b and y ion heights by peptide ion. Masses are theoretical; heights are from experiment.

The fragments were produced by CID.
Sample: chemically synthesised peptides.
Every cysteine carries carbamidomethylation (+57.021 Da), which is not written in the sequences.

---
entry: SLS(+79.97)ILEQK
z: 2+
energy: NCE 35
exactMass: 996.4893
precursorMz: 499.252
masses: [797.380, 481.206, 517.298, 201.123, 404.214, 630.382, 455.736, 275.171, 594.290, 368.122, 723.332, 851.391, 399.194, 147.113, 259.153]
heights: [1000, 480, 460, 400, 300, 200, 180, 140, 120, 110, 70, 60, 50, 30, 20]
assignment: ["y(6)", "b(4)", "y(4)", "b(2)", "y(3)", "y(5)", "y(7)^2", "y(2)", "b(5)", "b(3)", "b(6)", "b(7)", "y(6)^2", "y(1)", "y(4)^2"]

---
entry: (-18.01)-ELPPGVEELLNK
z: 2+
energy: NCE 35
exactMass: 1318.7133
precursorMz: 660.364
masses: [548.306, 745.409, 575.319, 1059.572, 476.250, 616.366, 946.488, 998.552, 261.156, 374.240]
heights: [1000, 250, 180, 30, 20, 20, 20, 20, 10, 10]
assignment: ["y(10)^2", "y(6)", "b(6)", "b(10)", "b(5)", "y(5)", "b(9)", "y(9)", "y(2)", "y(3)"]

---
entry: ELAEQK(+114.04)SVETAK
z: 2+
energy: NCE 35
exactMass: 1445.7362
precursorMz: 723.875
masses: [602.812, 634.341, 876.479, 448.240, 1004.537, 319.198, 1133.580, 547.309, 567.293, 659.354, 502.772, 813.410, 1204.617, 571.272, 999.511, 1128.553, 1300.638, 443.214, 218.150, 243.134, 500.259, 1229.601, 314.171, 650.823, 900.442, 438.743]
heights: [1000, 930, 550, 370, 330, 310, 210, 200, 170, 150, 140, 140, 130, 110, 100, 100, 80, 50, 40, 40, 40, 40, 30, 30, 30, 10]
assignment: ["y(10)^2", "y(6)", "y(7)", "y(4)", "y(8)", "y(3)", "y(9)", "y(5)", "y(9)^2", "y(11)^2", "y(8)^2", "b(6)", "y(10)", "b(5)", "b(8)", "b(9)", "b(11)", "b(4)", "y(2)", "b(2)", "b(8)^2", "b(10)", "b(3)", "b(11)^2", "b(7)", "y(7)^2"]

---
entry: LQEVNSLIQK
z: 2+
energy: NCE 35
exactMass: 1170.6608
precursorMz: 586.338
masses: [930.525, 242.150, 801.483, 702.414, 371.193, 529.796, 388.255, 470.261, 501.340, 1025.563, 275.171, 897.504, 784.420, 671.336]
heights: [1000, 350, 320, 290, 200, 130, 110, 110, 70, 70, 60, 60, 50, 20]
assignment: ["y(8)", "b(2)", "y(7)", "y(6)", "b(3)", "y(9)^2", "y(3)", "b(4)", "y(4)", "b(9)", "y(2)", "b(8)", "b(7)", "b(6)"]

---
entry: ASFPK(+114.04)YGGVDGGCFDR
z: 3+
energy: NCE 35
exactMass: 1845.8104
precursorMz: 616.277
masses: [771.344, 844.878, 826.315, 597.245, 711.288, 568.772, 601.748, 413.661, 520.217, 511.259, 654.266, 437.214, 808.399, 645.336, 1021.510, 306.145, 356.148, 491.706, 722.817, 779.343, 836.857, 888.394, 290.146, 299.126, 403.198, 463.195, 705.809, 865.420, 922.442, 327.637, 404.703, 461.725]
heights: [1000, 180, 170, 160, 150, 110, 90, 80, 80, 70, 60, 50, 50, 40, 40, 30, 30, 30, 30, 30, 30, 30, 20, 20, 20, 20, 20, 20, 20, 10, 10, 10]
assignment: ["y(13)^2", "y(14)^2", "y(7)", "y(4)", "y(6)", "b(10)^2", "y(11)^2", "y(7)^2", "y(10)^2", "b(9)^2", "y(5)", "y(3)", "b(6)", "b(5)", "b(9)", "b(3)", "y(6)^2", "y(9)^2", "y(12)^2", "b(14)^2", "b(15)^2", "y(15)^2", "y(2)", "y(4)^2", "b(4)", "y(8)^2", "b(13)^2", "b(7)", "b(8)", "y(5)^2", "b(6)^2", "b(8)^2"]

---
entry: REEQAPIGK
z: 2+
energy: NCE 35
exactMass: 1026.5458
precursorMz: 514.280
masses: [614.289, 824.426, 414.271, 485.308, 881.448, 204.134, 415.194, 436.230, 543.252, 613.367, 441.227, 356.175, 711.342, 317.218, 742.409, 272.130, 286.151, 412.717, 307.187, 871.452, 371.708, 243.158, 147.113]
heights: [1000, 897, 500, 427, 412, 309, 294, 191, 162, 162, 147, 118, 118, 88, 88, 74, 74, 74, 59, 59, 44, 29, 15]
assignment: ["b(5)", "b(7)", "y(4)", "y(5)", "b(8)", "y(2)", "b(3)", "y(8)^2", "b(4)", "y(6)", "b(8)^2", "b(6)^2", "b(6)", "y(3)", "y(7)", "b(4)^2", "b(2)", "b(7)^2", "y(6)^2", "y(8)", "y(7)^2", "y(5)^2", "y(1)"]

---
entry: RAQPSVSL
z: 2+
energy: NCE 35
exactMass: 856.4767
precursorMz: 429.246
masses: [639.357, 219.134, 356.204, 502.287, 726.389, 363.698, 132.102, 540.289, 318.202, 228.146, 320.182, 630.346, 405.234]
heights: [1000, 580, 350, 350, 350, 270, 90, 70, 40, 20, 20, 20, 10]
assignment: ["b(6)", "y(2)", "b(3)", "y(5)", "b(7)", "b(7)^2", "y(1)", "b(5)", "y(3)", "b(2)", "b(6)^2", "y(6)", "y(4)"]

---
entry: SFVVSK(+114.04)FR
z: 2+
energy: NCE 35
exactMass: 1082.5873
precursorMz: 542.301
masses: [651.357, 750.426, 334.176, 425.251, 235.108, 849.494, 520.277, 564.325, 322.187, 433.245, 762.414, 498.785, 909.483, 175.119, 375.716, 326.182, 381.711, 455.245]
heights: [1000, 900, 610, 490, 420, 390, 220, 220, 200, 190, 90, 70, 70, 50, 50, 30, 10, 10]
assignment: ["y(4)", "y(5)", "b(3)", "y(6)^2", "b(2)", "y(6)", "b(5)", "y(3)", "y(2)", "b(4)", "b(6)", "y(7)^2", "b(7)", "y(1)", "y(5)^2", "y(4)^2", "b(6)^2", "b(7)^2"]

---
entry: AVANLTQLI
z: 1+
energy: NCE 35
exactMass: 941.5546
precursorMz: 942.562
masses: [811.467, 698.383, 570.325, 469.277, 772.456, 701.419, 474.292, 587.376]
heights: [1000, 260, 120, 80, 70, 60, 30, 30]
assignment: ["b(8)", "b(7)", "b(6)", "b(5)", "y(7)", "y(6)", "y(4)", "y(5)"]

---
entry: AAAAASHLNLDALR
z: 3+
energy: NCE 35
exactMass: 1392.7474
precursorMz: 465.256
masses: [626.344, 590.825, 555.307, 519.788, 474.267, 143.081, 214.119, 285.156, 404.209, 518.265, 661.862, 356.193, 359.240, 587.351, 476.272, 807.411]
heights: [1000, 150, 120, 110, 40, 30, 30, 30, 30, 30, 30, 20, 20, 20, 10, 10]
assignment: ["y(12)^2", "y(11)^2", "y(10)^2", "y(9)^2", "y(4)", "b(2)", "b(3)", "b(4)", "b(9)^2", "b(11)^2", "y(13)^2", "b(5)", "y(3)", "y(5)", "y(8)^2", "b(9)"]

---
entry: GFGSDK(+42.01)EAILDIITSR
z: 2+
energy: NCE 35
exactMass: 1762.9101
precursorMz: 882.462
masses: [817.478, 1001.599, 704.394, 930.562, 1130.642, 476.283, 947.447, 589.367, 1060.531, 363.199, 1288.642, 1300.747, 1401.726, 834.363, 1175.558, 763.326, 1415.774, 634.283, 780.417, 1502.774, 464.178, 650.877, 853.952, 262.119, 751.907, 1559.828, 1589.806]
heights: [1000, 630, 610, 530, 440, 330, 290, 280, 240, 220, 180, 180, 170, 140, 140, 110, 70, 60, 60, 50, 40, 30, 30, 20, 20, 20, 20]
assignment: ["y(7)", "y(9)", "y(6)", "y(8)", "y(10)", "y(4)", "b(9)", "y(5)", "b(10)", "y(3)", "b(12)", "y(11)", "b(13)", "b(8)", "b(11)", "b(7)", "y(12)", "b(6)", "y(14)^2", "b(14)", "b(5)", "y(11)^2", "y(15)^2", "b(3)", "y(13)^2", "y(14)", "b(15)"]

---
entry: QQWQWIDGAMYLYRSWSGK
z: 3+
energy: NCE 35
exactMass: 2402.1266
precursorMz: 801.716
masses: [916.943, 823.903, 1074.012, 709.848, 980.972, 767.361, 1129.018, 580.298, 645.819, 883.442, 1056.991, 996.526, 1159.589, 443.204, 564.278, 239.126, 442.225, 498.767, 571.262, 720.379, 757.342, 1290.630, 257.124, 291.166, 681.337]
heights: [1000, 590, 590, 420, 280, 250, 70, 60, 60, 60, 50, 40, 40, 30, 30, 20, 20, 20, 20, 20, 20, 20, 10, 10, 10]
assignment: ["y(15)^2", "y(14)^2", "y(17)^2", "y(12)^2", "y(16)^2", "y(13)^2", "b(18)^2", "y(9)^2", "y(10)^2", "y(7)", "b(16)^2", "y(8)", "y(9)", "b(3)", "y(5)", "y(4)^2", "y(7)^2", "y(8)^2", "b(4)", "y(6)", "b(5)", "y(10)", "b(2)", "y(3)", "y(11)^2"]

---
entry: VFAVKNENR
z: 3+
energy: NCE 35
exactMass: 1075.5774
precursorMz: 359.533
masses: [415.728, 489.262, 247.144, 380.209, 330.675, 175.119]
heights: [1000, 320, 100, 40, 20, 10]
assignment: ["y(7)^2", "y(8)^2", "b(2)", "y(6)^2", "y(5)^2", "y(1)"]